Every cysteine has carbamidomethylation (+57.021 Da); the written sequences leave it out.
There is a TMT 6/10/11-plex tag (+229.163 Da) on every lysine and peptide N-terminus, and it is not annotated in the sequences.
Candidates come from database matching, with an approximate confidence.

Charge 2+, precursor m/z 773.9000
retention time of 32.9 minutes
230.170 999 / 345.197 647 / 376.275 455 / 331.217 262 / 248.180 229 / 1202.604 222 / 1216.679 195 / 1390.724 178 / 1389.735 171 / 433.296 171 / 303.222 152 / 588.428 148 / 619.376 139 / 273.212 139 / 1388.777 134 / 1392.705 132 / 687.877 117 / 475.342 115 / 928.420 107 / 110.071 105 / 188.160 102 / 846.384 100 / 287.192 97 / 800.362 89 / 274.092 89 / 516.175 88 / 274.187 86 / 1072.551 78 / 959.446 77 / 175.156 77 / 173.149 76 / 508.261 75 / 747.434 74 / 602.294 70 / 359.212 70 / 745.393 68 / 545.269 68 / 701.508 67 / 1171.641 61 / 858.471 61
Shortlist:
1. N(deam)YYEQWGK: high
Modified residues: deamidation on N1 | Chemical formula: C67[13C]8H105N13[15N]2O20 | Calculated monoisotopic mass: 1545.7869 Da | Share of listed intensity explained: 48% | Bonds covered: 6 of 7 | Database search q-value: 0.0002 | Species: Homo sapiens | Precursor neutral mass: 1545.785 Da | Residues whose order the peaks leave open: Y3-E4
Fragment matches:
- 230.17: cleaved tag
- 345.20: b1+
- 376.28: y1+
- 433.30: y2+
- 508.26: b2+
- 619.38: y3+
- 747.43: y4+
- 800.36: b4+
- 858.47: y5-H2O+
- 928.42: b5+
- 1202.60: y7+

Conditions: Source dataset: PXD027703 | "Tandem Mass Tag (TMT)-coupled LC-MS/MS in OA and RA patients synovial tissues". Source organism: Homo sapiens. Recorded for this sample: run type: fraction series; material: synovial tissue; mixed groups: rheumatoid arthritis pools and osteoarthritis pools; extract: high pH reversed-phase peptide fraction. Peptides were generated by digestion with trypsin. Instrument = Q Exactive; fragmentation = HCD.